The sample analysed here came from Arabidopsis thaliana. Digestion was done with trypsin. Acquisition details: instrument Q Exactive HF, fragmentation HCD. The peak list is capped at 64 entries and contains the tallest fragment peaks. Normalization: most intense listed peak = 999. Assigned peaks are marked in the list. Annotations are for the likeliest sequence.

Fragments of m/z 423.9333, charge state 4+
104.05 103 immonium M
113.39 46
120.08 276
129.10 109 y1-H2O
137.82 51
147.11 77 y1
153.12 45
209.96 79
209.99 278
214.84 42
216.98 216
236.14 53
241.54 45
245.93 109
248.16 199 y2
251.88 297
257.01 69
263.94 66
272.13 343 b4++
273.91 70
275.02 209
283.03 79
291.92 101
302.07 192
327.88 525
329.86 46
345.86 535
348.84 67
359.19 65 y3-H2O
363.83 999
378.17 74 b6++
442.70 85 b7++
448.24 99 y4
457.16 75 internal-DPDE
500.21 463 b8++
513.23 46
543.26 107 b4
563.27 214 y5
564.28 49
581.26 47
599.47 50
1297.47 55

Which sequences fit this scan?
1. RRDDPDEDMDAETK [99%]